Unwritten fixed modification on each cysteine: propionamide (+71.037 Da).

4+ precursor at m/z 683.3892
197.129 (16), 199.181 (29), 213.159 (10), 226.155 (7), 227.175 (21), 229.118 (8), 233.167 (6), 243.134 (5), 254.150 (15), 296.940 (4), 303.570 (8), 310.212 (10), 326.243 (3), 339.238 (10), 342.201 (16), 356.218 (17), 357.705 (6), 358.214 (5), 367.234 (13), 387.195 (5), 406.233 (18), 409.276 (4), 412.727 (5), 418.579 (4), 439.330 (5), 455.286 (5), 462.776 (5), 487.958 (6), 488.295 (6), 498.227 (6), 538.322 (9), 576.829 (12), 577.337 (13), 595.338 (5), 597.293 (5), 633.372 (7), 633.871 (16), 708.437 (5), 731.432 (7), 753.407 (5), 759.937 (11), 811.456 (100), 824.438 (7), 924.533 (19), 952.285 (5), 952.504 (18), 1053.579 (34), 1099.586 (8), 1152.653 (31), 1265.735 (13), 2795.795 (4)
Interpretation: LIEVGPSGAQFLGPVIVEIPHFAALR, confident, 99%
Modified residues: none; Theoretical neutral mass: 2729.5269 Da; Matched intensity: 82%; Bonds covered: 16 of 25; Taxon: Bos taurus; Precursor neutral mass: 2729.528 Da
Labelled peaks:
- int(PV), 197.13
- a2, 199.18
- int(VI), 213.16
- b2, 227.18
- int(EV), 229.12
- int(IE), 243.13
- int(VGP), 254.15
- int(PVI), 310.21
- int(IEV), 342.20
- b3, 356.22
- y6²⁺, 357.71
- int(LGPV), 367.23
- y7²⁺, 406.23
- b4, 455.29
- y8²⁺, 462.78
- y13³⁺, 487.96
- y13³⁺+i, 488.30
- int(PVIVE), 538.32
- y10²⁺, 576.83
- y5, 577.34
- y11²⁺, 633.37
- y13²⁺, 731.43
- b8, 753.41
- y14²⁺, 759.94
- y7, 811.46
- b9, 824.44
- y8, 924.53
- b10, 952.50
- y9, 1053.58
- b11, 1099.59
- y10, 1152.65
- y11, 1265.74

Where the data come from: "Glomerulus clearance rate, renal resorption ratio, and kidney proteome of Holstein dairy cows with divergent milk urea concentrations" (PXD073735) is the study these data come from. Organism(s): Bos taurus. Sample details: strain: German Holstein; material: kidney cortex and medulla; medium: total mixed ration, 15% crude protein. Enzymatic digestion was performed using trypsin. Acquired on Q Exactive HF.